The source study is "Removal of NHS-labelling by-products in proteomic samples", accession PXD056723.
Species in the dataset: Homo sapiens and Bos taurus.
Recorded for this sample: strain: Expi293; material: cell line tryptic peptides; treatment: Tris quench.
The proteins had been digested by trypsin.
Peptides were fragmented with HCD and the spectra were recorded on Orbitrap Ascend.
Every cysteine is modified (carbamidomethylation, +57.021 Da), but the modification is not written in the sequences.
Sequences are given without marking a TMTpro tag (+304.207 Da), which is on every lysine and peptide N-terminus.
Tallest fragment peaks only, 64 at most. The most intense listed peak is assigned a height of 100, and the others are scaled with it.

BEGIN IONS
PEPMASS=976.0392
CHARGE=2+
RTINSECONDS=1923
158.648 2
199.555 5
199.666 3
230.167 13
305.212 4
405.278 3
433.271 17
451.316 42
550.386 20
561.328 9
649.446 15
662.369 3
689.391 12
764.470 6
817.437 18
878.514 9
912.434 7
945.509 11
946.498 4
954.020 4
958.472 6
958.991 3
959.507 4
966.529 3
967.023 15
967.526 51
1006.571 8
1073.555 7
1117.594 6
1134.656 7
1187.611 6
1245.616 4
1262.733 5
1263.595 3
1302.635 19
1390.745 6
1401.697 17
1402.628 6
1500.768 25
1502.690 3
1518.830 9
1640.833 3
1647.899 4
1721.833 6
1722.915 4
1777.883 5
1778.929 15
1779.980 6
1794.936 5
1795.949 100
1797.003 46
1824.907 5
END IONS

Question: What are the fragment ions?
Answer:
y1 +K: 451.316
y2 +V: 550.386
y3 +V: 649.446
y4 +D: 764.470
y5 +N: 878.514
y6 +Q: 1006.571
y7 +Q: 1134.656
y9 +QQ: 1390.745
y10 +Q: 1518.830
b1 +Q: 433.271
b2 +Q: 561.328
b3 +Q: 689.391
b4 +Q: 817.437
b5 +Q: 945.509
b6 +Q: 1073.555
b7 +N: 1187.611
b8 +D: 1302.635
b9 +V: 1401.697
b10 +V: 1500.768
y7-NH3: 1117.594
a1: 405.278
parent-H2O++: 967.023
parent-NH3++: 967.526
whole tag: 305.212

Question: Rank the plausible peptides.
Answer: {"QQQQQQNDVVK": 0.99}

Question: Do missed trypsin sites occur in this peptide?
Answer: Zero.

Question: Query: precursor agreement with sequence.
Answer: The calculated m/z equals 976.0463; accordingly, the error equals -7.2 ppm.